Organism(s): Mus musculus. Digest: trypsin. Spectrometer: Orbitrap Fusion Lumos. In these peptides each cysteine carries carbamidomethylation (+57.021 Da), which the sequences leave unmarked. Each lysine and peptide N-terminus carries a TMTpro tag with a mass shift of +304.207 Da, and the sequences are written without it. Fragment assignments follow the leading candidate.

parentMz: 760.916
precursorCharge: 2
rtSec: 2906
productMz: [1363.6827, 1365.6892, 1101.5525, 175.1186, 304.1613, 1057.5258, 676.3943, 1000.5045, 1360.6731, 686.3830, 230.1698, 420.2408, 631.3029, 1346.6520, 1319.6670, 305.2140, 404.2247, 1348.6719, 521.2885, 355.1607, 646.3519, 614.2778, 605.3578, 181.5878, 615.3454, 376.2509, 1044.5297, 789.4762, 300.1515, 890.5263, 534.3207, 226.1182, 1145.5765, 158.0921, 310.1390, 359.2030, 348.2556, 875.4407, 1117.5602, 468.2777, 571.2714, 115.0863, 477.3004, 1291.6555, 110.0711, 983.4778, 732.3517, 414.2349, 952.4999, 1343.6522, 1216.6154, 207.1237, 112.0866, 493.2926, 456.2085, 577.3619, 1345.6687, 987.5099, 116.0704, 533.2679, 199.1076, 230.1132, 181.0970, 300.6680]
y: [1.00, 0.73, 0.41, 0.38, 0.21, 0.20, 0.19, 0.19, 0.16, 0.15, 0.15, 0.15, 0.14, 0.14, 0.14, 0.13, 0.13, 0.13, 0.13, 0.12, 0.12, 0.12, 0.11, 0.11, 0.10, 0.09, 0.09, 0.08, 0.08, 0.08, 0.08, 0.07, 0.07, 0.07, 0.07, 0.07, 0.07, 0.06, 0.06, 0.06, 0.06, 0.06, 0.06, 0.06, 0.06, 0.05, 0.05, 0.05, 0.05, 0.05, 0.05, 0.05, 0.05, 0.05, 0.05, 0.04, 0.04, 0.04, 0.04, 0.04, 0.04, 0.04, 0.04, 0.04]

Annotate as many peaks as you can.
y1: 175.12
y2: 304.16
y5: 631.30
y6: 732.35
y9: 987.51
y10: 1044.53
y11: 1145.58
b1: 376.25
b2: 477.30
b3: 534.32
b4: 605.36
b5: 676.39
b6: 789.48
b7: 890.53
y1-NH3: 158.09
y5-NH3: 614.28
a1: 348.26
a4: 577.36
TGA internal: 230.11
imm. R-NH3: 112.09
tag ion: 305.21

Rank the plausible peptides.
ATGAALTPTEER 0.99
Another precursor seems to contribute: DTPQELEQTR (2+, m/z 760.90): y3 404.22, b2 521.29, y4 533.27, y5 646.35, b5 875.44, y8 1000.50, y9 1101.55